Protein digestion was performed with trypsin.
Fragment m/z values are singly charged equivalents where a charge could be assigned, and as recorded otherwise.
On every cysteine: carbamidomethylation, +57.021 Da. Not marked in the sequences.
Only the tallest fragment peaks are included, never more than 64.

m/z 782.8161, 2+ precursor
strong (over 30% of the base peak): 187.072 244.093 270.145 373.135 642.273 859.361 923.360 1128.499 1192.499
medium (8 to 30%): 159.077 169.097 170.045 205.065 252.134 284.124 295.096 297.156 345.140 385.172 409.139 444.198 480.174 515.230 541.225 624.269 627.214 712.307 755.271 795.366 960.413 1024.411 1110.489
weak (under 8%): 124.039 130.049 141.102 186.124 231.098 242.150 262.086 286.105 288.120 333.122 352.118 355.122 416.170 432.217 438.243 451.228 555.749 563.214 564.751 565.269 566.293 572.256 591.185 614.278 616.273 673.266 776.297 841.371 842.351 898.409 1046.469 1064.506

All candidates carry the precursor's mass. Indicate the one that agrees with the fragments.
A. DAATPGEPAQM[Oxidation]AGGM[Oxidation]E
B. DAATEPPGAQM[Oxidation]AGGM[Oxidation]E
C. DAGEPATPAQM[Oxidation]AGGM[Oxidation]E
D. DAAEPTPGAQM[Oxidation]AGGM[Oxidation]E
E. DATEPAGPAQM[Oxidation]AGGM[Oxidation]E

The peptide is DAGEPATPAQM[Oxidation]AGGM[Oxidation]E (C). Looking at matched b and y ions, we get 9 for A, 7 for B, 14 for C, 7 for D and 10 for E.

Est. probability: 99%
What each peak is:
- b2, 187.072
- y9, 923.360
- y9-64, 859.361
- b3, 244.093
- internal PAT, 270.145
- y12, 1192.499
- y12-64, 1128.499
- b7, 642.273
- b4, 373.135
- a2, 159.077
- internal PA, 169.097
- a4, 345.140
- y2, 295.096
- y5, 480.174
- internal PAT-18, 252.134
- y10, 1024.411
- internal GEP, 284.124
- internal PAQM[Oxidation]A, 515.230
- y6, 627.214
- internal PAQ, 297.156
- y10-64, 960.413
- b6, 541.225
- b7-18, 624.269
- y7, 755.271
- internal GM[Oxidation], 205.065
- y4, 409.139
- a7, 614.278
- internal M[Oxidation]AGG, 333.122
- internal GGM[Oxidation], 262.086
- internal PATPAQ, 566.293
- y3, 352.118
- y2-64, 231.098
- y6-64, 563.214
- y1-18, 130.049
- b4-18, 355.122
- y3-64, 288.120
- internal PA-28, 141.102